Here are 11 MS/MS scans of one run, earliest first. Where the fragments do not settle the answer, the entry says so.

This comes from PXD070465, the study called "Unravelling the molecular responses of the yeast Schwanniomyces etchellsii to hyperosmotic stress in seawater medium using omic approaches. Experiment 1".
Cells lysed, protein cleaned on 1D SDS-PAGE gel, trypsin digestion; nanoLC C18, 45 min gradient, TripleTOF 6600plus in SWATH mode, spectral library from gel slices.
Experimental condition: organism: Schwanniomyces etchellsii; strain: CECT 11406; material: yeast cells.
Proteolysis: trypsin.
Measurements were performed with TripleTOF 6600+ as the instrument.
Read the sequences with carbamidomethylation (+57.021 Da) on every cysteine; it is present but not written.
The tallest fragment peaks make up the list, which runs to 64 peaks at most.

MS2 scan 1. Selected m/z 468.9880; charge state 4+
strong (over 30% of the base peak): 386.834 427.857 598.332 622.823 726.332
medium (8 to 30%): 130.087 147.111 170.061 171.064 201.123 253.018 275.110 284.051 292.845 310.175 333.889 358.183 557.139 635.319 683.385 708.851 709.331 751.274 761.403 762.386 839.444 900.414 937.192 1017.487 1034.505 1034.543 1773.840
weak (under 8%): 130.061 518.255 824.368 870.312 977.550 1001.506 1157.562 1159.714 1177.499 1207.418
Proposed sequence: VNDKGDPICIYGHKEK
Confidence: very strong
Molecular formula: C81H129N23O26S
Calculated mass: 1871.9200 Da
Mass error: +1.6 ppm
Order taken from the database: N2-K4, G5-D6, C9-I10, G12-E15
Explained peaks:
  130.087 y1-NH3
  147.111 y1
  598.332 y5
  622.823 y10 2+
  708.851 y12 2+
  726.332 b7
  761.403 y6
  1017.487 y8-NH3
  1034.505 y8
  1773.840 y15

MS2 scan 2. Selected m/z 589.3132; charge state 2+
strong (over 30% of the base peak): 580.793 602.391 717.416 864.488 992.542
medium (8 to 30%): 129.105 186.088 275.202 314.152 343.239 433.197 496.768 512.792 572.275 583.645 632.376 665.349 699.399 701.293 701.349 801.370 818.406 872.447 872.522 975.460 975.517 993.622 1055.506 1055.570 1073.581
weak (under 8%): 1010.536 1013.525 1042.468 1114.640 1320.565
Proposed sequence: NAQFDDIVKK
Confidence: strong
Molecular formula: C52H84N14O17
Calculated mass: 1176.6139 Da
Mass error: -1.7 ppm
Order taken from the database: N1-A2, D6-K10
Explained peaks:
  186.088 b2
  314.152 b3
  496.768 y8 2+
  602.391 y5
  699.399 y6-H2O
  717.416 y6
  864.488 y7
  975.517 y8-NH3
  992.542 y8
  1013.525 b9-H2O

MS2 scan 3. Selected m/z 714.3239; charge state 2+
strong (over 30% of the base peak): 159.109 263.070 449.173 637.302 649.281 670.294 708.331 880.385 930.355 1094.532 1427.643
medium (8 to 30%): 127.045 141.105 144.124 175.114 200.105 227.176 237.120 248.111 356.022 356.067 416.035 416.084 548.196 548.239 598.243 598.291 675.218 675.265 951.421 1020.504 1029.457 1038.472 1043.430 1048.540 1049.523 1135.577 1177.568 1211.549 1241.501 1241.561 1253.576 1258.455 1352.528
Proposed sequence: SVM[Oxidation]DVTAADYPSR
Confidence: very strong
Molecular formula: C59H94N16O23S
Calculated mass: 1426.6398 Da
Mass error: -4.6 ppm
Order taken from the database: S1-V2, D9-R13
Explained peaks:
  449.173 b4
  548.239 b5
  637.302 y5
  649.281 b6
  708.331 y6
  1094.532 y10
  1241.561 y11

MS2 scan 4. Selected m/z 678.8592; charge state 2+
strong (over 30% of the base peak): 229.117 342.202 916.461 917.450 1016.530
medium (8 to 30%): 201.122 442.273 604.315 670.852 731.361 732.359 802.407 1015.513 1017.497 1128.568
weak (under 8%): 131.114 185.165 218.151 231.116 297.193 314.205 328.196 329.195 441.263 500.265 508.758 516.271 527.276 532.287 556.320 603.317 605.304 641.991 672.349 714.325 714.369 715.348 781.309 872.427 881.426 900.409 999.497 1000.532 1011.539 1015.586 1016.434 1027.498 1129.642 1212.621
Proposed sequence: DLLVNAQANAEAK
Confidence: very strong
Molecular formula: C57H97N17O21
Calculated mass: 1355.7045 Da
Mass error: -0.5 ppm
Order taken from the database: D1-L2, A8-E11, A12-K13
Explained peaks:
  201.122 a2
  218.151 y2
  229.117 b2
  314.205 a3
  342.202 b3
  441.263 b4
  603.317 y6
  731.361 y7
  802.407 y8
  916.461 y9
  1015.513 y10

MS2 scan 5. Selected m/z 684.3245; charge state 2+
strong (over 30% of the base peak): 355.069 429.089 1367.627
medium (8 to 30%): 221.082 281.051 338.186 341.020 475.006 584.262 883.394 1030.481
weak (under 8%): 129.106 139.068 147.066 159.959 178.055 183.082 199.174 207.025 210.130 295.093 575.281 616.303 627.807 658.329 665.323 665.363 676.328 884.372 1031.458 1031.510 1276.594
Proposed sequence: SIHFMSYPTER
Confidence: very strong
Molecular formula: C61H90N16O18S
Calculated mass: 1366.6340 Da
Mass error: +0.3 ppm
Order taken from the database: S1-I2, Y7-R11
Explained peaks:
  338.186 b3
  584.262 y9 2+
  616.303 b5
  665.323 y5
  883.394 y7
  1030.481 y8

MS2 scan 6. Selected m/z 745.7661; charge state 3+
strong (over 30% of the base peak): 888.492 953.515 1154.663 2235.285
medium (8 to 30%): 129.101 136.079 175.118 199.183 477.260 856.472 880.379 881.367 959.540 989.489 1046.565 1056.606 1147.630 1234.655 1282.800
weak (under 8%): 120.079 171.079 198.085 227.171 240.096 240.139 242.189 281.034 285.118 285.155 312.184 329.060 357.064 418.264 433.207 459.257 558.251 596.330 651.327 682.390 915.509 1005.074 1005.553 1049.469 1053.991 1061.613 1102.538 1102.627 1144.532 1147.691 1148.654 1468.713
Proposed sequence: ILSTLDRELLKPSSSVALHR
Confidence: strong
Molecular formula: C98H171N29O30
Calculated mass: 2234.2747 Da
Mass error: +0.8 ppm
Order taken from the database: S3-L10, S15-H19
Explained peaks:
  175.118 y1
  199.183 a2
  227.171 b2
  240.139 y4-NH3 2+
  477.260 y9 2+
  682.390 y6
  856.472 y8
  953.515 y9
  1005.074 y18 2+
  1061.613 y19 2+
  1154.663 b10
  2235.285 precursor

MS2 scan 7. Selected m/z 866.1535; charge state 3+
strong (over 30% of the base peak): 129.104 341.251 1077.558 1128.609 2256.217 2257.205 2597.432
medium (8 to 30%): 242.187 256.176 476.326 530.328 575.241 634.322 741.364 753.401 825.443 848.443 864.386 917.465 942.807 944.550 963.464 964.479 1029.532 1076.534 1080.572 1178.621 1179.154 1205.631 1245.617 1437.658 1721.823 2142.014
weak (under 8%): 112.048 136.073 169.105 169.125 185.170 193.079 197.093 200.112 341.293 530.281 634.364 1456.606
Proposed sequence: LKVPPALSQFQNTLDKNTAAQALK
Confidence: weak
Explained peaks:
  242.187 b2
  341.251 b3
  530.328 y5
  944.550 y9
  1128.609 y21 2+
  2256.217 y21
  2257.205 y21 iso1

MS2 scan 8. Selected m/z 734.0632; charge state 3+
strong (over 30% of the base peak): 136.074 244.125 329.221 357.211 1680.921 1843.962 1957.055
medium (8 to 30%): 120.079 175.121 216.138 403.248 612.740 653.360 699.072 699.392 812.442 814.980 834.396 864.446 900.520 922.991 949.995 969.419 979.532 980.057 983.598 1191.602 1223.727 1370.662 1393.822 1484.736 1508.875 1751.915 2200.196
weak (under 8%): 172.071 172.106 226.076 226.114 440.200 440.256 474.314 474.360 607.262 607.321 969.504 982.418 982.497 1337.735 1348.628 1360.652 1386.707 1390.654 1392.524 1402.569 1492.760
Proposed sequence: SGVIYGDDVRQLFLYAQKK
Confidence: strong
Molecular formula: C101H158N26O29
Calculated mass: 2199.1688 Da
Mass error: -0.5 ppm
Order taken from the database: S1-V3, V9-K19
Explained peaks:
  120.079 Imm-F
  136.074 Imm-Y
  216.138 a3
  226.114 b3-H2O
  244.125 b3
  357.211 b4
  812.442 y13 2+
  1393.822 y11
  1508.875 y12
  1680.921 y14
  1843.962 y15
  1957.055 y16

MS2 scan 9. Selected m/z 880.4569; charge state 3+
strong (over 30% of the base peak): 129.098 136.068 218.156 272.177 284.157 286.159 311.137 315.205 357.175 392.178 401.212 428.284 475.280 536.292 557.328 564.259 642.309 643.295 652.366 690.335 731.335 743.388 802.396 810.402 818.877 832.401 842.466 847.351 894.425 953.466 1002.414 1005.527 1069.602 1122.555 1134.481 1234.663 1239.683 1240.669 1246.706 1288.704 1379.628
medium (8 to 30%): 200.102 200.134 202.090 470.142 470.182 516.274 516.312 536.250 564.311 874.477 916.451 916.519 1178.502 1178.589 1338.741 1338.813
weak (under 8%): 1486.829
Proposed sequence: LYDTAPSVGSYFVGLNLVDAELPAK
Confidence: strong
Molecular formula: C122H187N27O38
Calculated mass: 2638.3530 Da
Mass error: -1.6 ppm
Order taken from the database: L1-D3, T4-A5, P6-F12, G14-L15, N16-L17, D19-A20, P23-K25
Explained peaks:
  284.157 internal PSV
  315.205 y3
  357.175 internal TAPS
  392.178 b3
  428.284 y4
  557.328 y5
  564.259 b5
  643.295 b6-H2O
  743.388 y7
  842.466 y8
  1069.602 y10
  1239.683 y12
  1338.741 y13

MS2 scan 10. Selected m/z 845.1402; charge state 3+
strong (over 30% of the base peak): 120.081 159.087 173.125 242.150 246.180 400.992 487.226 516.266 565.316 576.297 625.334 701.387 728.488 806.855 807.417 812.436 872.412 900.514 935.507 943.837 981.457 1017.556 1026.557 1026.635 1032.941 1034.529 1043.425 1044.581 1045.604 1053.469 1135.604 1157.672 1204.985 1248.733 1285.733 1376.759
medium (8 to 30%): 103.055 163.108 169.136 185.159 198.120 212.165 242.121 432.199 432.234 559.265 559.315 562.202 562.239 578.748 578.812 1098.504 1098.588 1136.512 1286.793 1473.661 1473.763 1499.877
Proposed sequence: RVILFVGDGSLQLTVQEISTMVK
Confidence: strong
Molecular formula: C113H193N29O34S
Calculated mass: 2532.3985 Da
Mass error: +0.1 ppm
Order taken from the database: R1-L4, F5-V6, G7-D8, G9-S10, V15-Q16, E17-M21, V22-K23
Explained peaks:
  120.081 b2-NH3 2+
  246.180 y2
  728.488 b6
  807.417 y7
  900.514 b8
  1026.557 y19 2+
  1044.581 b10
  1135.604 y10
  1157.672 b11
  1285.733 b12
  1376.759 y12
  1499.877 b14

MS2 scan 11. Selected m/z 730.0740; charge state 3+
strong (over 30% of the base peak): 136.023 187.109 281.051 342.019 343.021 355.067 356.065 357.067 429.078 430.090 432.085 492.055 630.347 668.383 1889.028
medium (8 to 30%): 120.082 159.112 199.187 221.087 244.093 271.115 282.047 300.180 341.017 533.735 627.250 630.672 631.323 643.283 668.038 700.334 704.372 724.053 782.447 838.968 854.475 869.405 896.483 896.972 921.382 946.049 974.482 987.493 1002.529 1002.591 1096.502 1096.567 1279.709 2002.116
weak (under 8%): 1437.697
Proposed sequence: SVLPDLVDADLEKLVSTFVK
Confidence: strong
Molecular formula: C100H166N22O32
Calculated mass: 2187.2039 Da
Mass error: -1.7 ppm
Order taken from the database: S1-V2, V7-K20
Explained peaks:
  120.082 Imm-F
  159.112 a2
  187.109 b2
  630.347 y17 3+
  782.447 y14 2+
  838.968 y15 2+
  896.483 y16 2+
  1889.028 y17
  2002.116 y18